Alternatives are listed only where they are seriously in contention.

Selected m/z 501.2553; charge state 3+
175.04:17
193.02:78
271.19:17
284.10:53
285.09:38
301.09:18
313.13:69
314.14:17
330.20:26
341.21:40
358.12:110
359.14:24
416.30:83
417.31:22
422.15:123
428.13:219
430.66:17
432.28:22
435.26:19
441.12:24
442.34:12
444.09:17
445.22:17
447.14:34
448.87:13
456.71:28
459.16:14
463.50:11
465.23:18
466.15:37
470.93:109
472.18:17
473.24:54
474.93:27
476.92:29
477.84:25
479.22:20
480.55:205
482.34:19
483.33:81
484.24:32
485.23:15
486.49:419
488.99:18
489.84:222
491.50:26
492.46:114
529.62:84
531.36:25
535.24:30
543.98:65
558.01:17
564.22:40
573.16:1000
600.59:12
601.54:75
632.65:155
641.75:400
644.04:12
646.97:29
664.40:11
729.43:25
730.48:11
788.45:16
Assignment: (cam)-YHSIRQEDLQR (0.65); alternatively YH(cam)SIRQEDLQR (0.05); alternatively something unlisted (0.30)
Peak assignments, taking the likeliest candidate:
| m/z | ion |
|---|---|
| 573.16 | y9++ |
| 486.49 | b7++ |
| 641.75 | y10++ |
| 428.13 | y10+++ or b3-NH3 |
| 632.65 | y10-H2O++ or y10-NH3++ |
| 422.15 | b6++ or y10-H2O+++ |
| 358.12 | b2 |
| 529.62 | y8++ |
| 416.30 | y3 |
| 193.02 | a1 |
| 543.98 | b8++ |
| 330.20 | a2 |
| 531.36 | y4 |
| 359.14 | b2 isotope |

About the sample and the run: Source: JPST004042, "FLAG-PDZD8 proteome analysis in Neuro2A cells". The sample analysed here came from Mus musculus. The study identifies proteins that bind PDZD8 in mouse Neuro2A cells. The FLAG-PDZD8 complex was immunopurified from cells stably expressing FLAG-PDZD8 or a control vector, separated by SDS-PAGE and analysed by shotgun proteomics; proteins found in the control were subtracted. The sample: strain: Neuro2A; material: cells; extract: anti-FLAG immunoprecipitate, SDS-PAGE separated. enzyme=trypsin. Spectra were acquired on LTQ Orbitrap. MS2 resolution: low (0.5 m/z tolerance).